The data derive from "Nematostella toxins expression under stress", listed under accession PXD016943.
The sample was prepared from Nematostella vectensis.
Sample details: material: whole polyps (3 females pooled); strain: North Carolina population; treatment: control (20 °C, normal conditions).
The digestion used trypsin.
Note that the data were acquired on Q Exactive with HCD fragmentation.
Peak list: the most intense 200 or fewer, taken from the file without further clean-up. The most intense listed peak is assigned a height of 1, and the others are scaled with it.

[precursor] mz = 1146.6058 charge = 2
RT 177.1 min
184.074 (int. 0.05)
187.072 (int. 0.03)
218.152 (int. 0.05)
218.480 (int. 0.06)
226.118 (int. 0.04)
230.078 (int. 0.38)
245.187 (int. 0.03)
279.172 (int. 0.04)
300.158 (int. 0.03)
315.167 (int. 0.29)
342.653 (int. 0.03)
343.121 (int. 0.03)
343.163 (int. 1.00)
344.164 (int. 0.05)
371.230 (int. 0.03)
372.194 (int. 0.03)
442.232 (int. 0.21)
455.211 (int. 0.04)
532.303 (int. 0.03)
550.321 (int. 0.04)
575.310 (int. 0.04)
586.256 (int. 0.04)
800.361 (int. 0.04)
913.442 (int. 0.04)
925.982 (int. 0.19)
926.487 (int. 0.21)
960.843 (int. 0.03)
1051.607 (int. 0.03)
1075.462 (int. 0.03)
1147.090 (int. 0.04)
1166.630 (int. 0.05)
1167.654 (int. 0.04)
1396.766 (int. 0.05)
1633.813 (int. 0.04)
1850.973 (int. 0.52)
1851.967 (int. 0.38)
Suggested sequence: [Carbamyl]-GELVPDELMVDLILHELDAK (0.35)
Precursor neutral mass: 2291.197 Da
Peak identities: internal DA (187.07); y2 (218.15); b2 (230.08); internal LDA (300.16); a3 (315.17); b3 (343.16); b3 iso1 (344.16); b4 (442.23); y5 (575.31); internal PDELM (586.26); y16^2 (925.98); y16^2 iso1 (926.49); y9 (1051.61); y10 (1166.63); y12 (1396.77); y16 (1850.97); y16 iso1 (1851.97)